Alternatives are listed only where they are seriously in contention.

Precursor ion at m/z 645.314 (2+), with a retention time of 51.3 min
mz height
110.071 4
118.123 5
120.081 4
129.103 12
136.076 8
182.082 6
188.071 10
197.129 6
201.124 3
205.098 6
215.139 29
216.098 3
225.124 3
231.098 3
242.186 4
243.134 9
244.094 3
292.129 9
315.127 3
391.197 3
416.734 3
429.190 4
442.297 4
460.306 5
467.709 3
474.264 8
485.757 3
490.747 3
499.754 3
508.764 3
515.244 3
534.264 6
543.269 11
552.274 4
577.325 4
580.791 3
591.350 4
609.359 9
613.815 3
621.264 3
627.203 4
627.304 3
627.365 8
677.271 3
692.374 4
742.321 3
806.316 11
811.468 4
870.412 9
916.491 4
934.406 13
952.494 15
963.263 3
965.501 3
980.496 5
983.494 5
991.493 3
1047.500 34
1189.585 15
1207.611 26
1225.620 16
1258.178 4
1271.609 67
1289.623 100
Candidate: EILKEM(ox)THSW
Assignment confidence: almost certain, 99%
Next best: none
Molecular formula: C57H88N14O18S | Theoretical neutral mass: 1288.6122 Da | Precursor neutral mass: 1288.613 Da | Stretches of unproven order: M6-T7
Ion assignments: 110.07 (imm. H), 205.10 (y1), 215.14 (a2), 225.12 (b2-H2O), 243.13 (b2), 292.13 (y2), 429.19 (y3), 467.71 (y7++), 490.75 (b8-H2O++), 499.75 (b8++), 515.24 (y8-H2O++), 534.26 (b9-H2O++), 543.27 (b9++), 580.79 (y9++), 677.27 (y5), 742.32 (y6-CH4SO), 806.32 (y6), 870.41 (y7-CH4SO), 934.41 (y7), 980.50 (b8-H2O), 983.49 (y8-CH4SO), 1047.50 (y8), 1289.62 (prec)

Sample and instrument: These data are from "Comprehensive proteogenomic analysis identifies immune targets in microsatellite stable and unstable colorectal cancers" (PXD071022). The specimen is from Homo sapiens. Sample conditions: material: primary tumor tissue (large intestine); clinical group: colorectal adenocarcinoma; extract: HLA class I peptides (W6/32 immunoprecipitation). Digestion enzyme: none used. Spectrometer: Orbitrap Ascend.